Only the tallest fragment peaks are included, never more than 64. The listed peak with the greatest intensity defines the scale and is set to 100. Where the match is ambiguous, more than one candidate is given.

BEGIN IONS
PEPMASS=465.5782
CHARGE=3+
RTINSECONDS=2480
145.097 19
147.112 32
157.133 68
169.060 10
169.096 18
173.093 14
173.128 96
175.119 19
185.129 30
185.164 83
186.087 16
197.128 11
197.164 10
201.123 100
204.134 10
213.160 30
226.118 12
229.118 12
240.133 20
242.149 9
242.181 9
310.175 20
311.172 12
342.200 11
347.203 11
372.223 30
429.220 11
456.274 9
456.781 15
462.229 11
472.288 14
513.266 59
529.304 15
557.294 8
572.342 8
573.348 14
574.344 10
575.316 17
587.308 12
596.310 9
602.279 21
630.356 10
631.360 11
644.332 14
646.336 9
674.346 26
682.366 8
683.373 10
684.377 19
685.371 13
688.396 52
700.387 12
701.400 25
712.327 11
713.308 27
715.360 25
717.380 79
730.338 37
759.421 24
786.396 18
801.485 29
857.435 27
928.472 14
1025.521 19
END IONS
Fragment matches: 157.133 (a2), 175.119 (y1), 185.129 (b2), 240.133 (int(PAA)), 242.149 (b3), 311.172 (int(PAAA)), 429.220 (y8²⁺), 513.266 (y10²⁺), 587.308 (y4), 644.332 (y5), 715.360 (y6), 786.396 (y7), 857.435 (y8), 928.472 (y9), 1025.521 (y10)
Putative IDs: {"ALGQPAAAAGHFQR": 0.99}
Modified residues: none; Mass error: -6.2 ppm; Species: Cricetulus griseus

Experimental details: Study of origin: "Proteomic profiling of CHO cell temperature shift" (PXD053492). Material from Cricetulus griseus was analysed. The proteins underwent trypsin digestion. Mass spectrometer: Orbitrap Eclipse. Fragmentation method: HCD.